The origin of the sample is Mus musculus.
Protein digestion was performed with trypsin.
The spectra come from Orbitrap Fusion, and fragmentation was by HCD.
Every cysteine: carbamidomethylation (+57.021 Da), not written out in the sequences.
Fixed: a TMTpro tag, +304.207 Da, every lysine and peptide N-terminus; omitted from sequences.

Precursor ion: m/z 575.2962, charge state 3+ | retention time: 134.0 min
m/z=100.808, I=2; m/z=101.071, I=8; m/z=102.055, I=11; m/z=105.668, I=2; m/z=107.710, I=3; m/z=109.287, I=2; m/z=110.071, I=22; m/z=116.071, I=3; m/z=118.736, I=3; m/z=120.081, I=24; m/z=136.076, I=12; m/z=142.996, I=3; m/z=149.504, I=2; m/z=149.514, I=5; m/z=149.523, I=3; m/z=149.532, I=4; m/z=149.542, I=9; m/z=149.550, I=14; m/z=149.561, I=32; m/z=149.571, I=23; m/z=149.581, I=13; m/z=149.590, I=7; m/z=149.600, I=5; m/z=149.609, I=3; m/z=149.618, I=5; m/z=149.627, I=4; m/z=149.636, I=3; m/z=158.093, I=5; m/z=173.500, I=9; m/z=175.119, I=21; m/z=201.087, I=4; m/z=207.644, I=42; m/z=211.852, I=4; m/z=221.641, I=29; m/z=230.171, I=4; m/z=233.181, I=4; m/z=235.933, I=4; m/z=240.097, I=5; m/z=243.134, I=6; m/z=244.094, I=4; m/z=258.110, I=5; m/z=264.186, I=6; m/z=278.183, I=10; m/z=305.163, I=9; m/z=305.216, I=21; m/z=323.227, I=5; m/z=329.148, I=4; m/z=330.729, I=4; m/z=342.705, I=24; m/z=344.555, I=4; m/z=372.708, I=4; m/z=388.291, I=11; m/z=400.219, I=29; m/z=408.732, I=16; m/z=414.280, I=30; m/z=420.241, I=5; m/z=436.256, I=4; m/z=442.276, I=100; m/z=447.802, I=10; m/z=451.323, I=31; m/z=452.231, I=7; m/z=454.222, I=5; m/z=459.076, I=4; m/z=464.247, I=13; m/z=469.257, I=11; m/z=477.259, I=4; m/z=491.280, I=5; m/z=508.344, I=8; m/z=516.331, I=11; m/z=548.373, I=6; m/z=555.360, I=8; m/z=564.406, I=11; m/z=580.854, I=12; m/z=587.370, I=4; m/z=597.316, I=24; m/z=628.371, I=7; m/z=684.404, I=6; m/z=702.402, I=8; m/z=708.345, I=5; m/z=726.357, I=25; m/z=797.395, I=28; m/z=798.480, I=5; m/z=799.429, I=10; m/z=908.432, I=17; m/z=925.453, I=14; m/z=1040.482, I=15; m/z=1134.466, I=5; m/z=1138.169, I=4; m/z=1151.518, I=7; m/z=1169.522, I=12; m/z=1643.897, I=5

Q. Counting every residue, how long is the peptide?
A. Residues: 11.

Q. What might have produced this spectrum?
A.
- HIEDQAEQFFR 0.99

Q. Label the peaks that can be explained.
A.
m/z 101.071: immonium Q
m/z 102.055: immonium E
m/z 110.071: immonium H
m/z 120.081: immonium F
m/z 158.093: y1-NH3
m/z 175.119: y1
m/z 201.087: int(AE)
m/z 221.641: b1(2+)
m/z 240.097: int(EQ-H2O)
m/z 243.134: int(IE)
m/z 244.094: int(DQ)
m/z 258.110: int(EQ)
m/z 278.183: b2(2+)
m/z 305.163: y2-NH3
m/z 305.216: tag ion
m/z 329.148: int(QAE)
m/z 342.705: b3(2+)
m/z 400.219: b4(2+)
m/z 414.280: a1
m/z 442.276: b1
m/z 452.231: y3-NH3
m/z 454.222: y7-H2O(2+)
m/z 464.247: b5(2+)
m/z 469.257: y3
m/z 555.360: b2
m/z 597.316: y4
m/z 684.404: b3
m/z 708.345: y5-H2O
m/z 726.357: y5
m/z 797.395: y6
m/z 799.429: b4
m/z 908.432: y7-NH3
m/z 925.453: y7
m/z 1040.482: y8
m/z 1151.518: y9-H2O
m/z 1169.522: y9